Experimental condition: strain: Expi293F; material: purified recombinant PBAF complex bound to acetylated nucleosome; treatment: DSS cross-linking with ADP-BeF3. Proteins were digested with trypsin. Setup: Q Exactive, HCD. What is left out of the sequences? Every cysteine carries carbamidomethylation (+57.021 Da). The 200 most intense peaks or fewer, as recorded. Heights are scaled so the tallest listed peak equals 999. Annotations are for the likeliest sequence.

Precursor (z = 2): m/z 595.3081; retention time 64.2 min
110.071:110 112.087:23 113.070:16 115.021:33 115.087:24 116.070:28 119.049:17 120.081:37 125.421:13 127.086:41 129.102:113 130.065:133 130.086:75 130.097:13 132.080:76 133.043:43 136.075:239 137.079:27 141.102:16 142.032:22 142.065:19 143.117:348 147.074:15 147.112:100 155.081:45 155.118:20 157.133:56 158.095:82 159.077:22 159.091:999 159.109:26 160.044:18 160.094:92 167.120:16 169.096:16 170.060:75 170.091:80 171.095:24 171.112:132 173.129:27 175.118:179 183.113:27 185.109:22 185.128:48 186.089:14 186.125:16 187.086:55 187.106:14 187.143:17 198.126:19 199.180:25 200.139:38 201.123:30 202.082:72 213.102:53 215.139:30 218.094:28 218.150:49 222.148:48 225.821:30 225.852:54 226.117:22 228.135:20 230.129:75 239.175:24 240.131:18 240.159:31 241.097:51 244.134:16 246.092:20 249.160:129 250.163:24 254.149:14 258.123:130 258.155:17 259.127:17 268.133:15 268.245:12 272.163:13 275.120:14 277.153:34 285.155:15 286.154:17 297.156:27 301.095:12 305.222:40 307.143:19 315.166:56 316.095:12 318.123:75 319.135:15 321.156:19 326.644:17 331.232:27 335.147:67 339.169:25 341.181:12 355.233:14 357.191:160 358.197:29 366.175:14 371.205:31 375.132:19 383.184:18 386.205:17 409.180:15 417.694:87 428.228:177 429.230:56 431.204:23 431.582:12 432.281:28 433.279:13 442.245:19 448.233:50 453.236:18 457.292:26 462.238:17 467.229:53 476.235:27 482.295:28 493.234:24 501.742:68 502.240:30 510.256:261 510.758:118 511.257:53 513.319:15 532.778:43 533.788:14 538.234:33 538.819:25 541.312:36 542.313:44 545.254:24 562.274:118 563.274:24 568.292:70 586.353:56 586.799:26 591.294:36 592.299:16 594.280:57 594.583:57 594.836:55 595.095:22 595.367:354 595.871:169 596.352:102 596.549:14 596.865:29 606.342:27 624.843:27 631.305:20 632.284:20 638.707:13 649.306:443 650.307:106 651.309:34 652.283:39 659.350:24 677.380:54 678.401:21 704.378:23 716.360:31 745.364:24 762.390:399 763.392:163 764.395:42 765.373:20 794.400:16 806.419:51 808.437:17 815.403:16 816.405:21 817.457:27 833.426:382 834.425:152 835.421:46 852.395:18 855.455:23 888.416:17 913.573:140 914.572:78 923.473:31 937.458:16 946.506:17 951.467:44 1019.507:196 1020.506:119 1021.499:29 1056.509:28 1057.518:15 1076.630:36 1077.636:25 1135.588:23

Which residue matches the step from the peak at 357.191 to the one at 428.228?
The match is alanine (A): gap 71.037, residue mass 71.037.

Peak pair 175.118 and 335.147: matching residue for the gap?
The gap amounts to 160.029; the matching residue is cysteine (C) with carbamidomethylation at residue mass 160.031.

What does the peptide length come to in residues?
Residue count: 10.

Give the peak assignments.
175.12 (y1 +R), 335.15 (y2 +C), 448.23 (y3 +L), 562.27 (y4 +N), 649.31 (y5 +S), 762.39 (y6 +L), 833.43 (y7 +A), 1019.51 (y8 +W), 510.26 (y8^2), 171.11 (b2 +AV), 357.19 (b3 +W), 428.23 (b4 +A), 541.31 (b5 +L), 318.12 (y2-NH3), 431.20 (y3-NH3), 545.25 (y4-NH3), 632.28 (y5-NH3), 745.36 (y6-NH3), 816.41 (y7-NH3), 501.74 (y8-NH3^2), 143.12 (a2), 513.32 (a5), 586.80 (prec-NH3^2), 157.13 (int AL-CO), 173.13 (int LS-CO), 183.11 (int LS-H2O), 185.13 (int AL), 200.14 (int NL-CO), 201.12 (int LS), 202.08 (int SN), 228.14 (int NL), 230.13 (int WA-CO), 258.12 (int WA), 286.15 (int VW), 297.16 (int LSN-H2O), 315.17 (int LSN), 371.21 (int WAL), 386.21 (int ALSN), 112.09 (imm(R-NH3)), 133.04 (imm(C(cam))), 159.09 (imm(W)), 160.09 (imm(W) iso1), 259.13 (int WA iso1), 358.20 (b3 iso1), 429.23 (b4 iso1), 502.24 (y8-NH3^2 iso1), 510.76 (y8^2 iso1), 511.26 (y8^2 iso2), 563.27 (y4 iso1), 650.31 (y5 iso1), 651.31 (y5 iso2), 763.39 (y6 iso1), 764.40 (y6 iso2), 834.43 (y7 iso1), 835.42 (y7 iso2), 1020.51 (y8 iso1)

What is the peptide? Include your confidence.
AVWALSNLCR (confident, 99%)

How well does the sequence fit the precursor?
We calculate m/z 595.3110, so the error is -4.8 ppm.

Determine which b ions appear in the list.
b2, b3, b4 and b5.

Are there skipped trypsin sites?
No site was missed.